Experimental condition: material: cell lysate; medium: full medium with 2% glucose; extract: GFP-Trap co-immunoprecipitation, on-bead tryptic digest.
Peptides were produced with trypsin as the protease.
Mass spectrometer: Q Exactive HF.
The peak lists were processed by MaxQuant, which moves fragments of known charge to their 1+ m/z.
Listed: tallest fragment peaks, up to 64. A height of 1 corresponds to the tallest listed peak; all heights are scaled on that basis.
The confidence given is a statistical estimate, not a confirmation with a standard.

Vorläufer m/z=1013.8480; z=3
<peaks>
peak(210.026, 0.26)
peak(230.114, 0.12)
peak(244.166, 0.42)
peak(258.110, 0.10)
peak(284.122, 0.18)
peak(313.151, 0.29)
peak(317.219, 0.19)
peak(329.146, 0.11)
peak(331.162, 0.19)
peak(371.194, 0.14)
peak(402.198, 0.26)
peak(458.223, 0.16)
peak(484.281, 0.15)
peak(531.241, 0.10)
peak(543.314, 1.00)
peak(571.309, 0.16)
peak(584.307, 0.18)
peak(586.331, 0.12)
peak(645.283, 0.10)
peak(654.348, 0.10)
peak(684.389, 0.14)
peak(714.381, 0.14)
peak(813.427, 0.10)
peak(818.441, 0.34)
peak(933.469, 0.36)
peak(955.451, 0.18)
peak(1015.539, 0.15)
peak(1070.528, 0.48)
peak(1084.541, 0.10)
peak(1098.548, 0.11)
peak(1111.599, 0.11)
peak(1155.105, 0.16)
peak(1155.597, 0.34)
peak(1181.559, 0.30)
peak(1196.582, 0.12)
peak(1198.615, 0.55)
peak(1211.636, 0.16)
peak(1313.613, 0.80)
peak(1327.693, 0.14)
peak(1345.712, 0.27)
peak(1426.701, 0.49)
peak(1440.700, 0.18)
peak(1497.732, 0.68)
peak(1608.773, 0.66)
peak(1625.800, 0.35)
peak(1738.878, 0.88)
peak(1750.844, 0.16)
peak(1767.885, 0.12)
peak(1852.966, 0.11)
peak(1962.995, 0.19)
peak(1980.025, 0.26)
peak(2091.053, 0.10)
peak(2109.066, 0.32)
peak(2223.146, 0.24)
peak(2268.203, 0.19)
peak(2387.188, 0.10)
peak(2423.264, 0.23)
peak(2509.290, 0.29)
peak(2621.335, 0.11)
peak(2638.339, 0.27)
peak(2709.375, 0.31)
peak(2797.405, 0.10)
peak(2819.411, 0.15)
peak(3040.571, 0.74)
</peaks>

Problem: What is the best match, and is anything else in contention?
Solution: TTQAESLSLEQIIQAIDQHDFQPEGIK 99%

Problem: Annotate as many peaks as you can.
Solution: TQ internal = 230.114, EQ internal = 258.110, PEG internal = 284.122, b3-18 = 313.151, y3 = 317.219, QAE internal = 329.146, b3 = 331.162, LEQ internal = 371.194, b4 = 402.198, SLEQ internal = 458.223, LEQI internal = 484.281, b5 = 531.241, y5 = 543.314, y6-17 = 654.348, y7 = 818.441, y8 = 933.469, y9 = 1070.528, y10-17 = 1181.559, y21^2 = 1211.636, y11 = 1313.613, y12 = 1426.701, y13 = 1497.732, y14-17 = 1608.773, y14 = 1625.800, y15 = 1738.878, y17-17 = 1962.995, y17 = 1980.025, y18-18 = 2091.053, y18 = 2109.066, y22 = 2509.290, y23-17 = 2621.335, y23 = 2638.339, y24 = 2709.375, y25-18 = 2819.411

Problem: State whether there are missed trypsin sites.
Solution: It has none.